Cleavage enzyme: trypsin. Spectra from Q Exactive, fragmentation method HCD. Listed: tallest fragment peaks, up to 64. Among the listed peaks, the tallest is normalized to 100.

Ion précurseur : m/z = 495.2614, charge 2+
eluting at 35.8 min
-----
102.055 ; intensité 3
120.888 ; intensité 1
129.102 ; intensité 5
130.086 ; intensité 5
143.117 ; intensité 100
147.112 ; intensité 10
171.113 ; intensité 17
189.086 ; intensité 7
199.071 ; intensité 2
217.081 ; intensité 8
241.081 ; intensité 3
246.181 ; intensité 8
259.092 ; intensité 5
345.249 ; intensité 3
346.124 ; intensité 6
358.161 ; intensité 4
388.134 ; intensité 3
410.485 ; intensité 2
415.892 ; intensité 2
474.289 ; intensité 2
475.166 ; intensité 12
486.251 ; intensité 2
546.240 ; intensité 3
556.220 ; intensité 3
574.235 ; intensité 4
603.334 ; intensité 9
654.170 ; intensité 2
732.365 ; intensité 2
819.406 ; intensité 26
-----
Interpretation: GISEEEVVK
ID confidence: firm, 99%
Modified residues: none
Elemental formula: C42H72N10O17
Monoisotopic mass: 988.5077 Da
Precursor mass error: +0.6 ppm
Bond coverage: 6 of 8
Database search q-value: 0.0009
Fragment assignments:
-----
102.055 ; intensité 3 (immonium E)
120.888 ; intensité 1 (unassigned)
129.102 ; intensité 5 (y1-H2O)
130.086 ; intensité 5 (y1-NH3)
143.117 ; intensité 100 (a2)
147.112 ; intensité 10 (y1)
171.113 ; intensité 17 (b2)
189.086 ; intensité 7 (internal SE-CO)
199.071 ; intensité 2 (internal SE-H2O)
217.081 ; intensité 8 (internal SE)
241.081 ; intensité 3 (internal EE-H2O)
246.181 ; intensité 8 (y2)
259.092 ; intensité 5 (internal EE)
345.249 ; intensité 3 (y3)
346.124 ; intensité 6 (internal SEE)
358.161 ; intensité 4 (internal EEV)
388.134 ; intensité 3 (internal EEE)
410.485 ; intensité 2 (unassigned)
415.892 ; intensité 2 (unassigned)
474.289 ; intensité 2 (y4)
475.166 ; intensité 12 (internal SEEE)
486.251 ; intensité 2 (precursor-H2O++)
546.240 ; intensité 3 (unassigned)
556.220 ; intensité 3 (unassigned)
574.235 ; intensité 4 (unassigned)
603.334 ; intensité 9 (y5)
654.170 ; intensité 2 (unassigned)
732.365 ; intensité 2 (unassigned)
819.406 ; intensité 26 (y7)
-----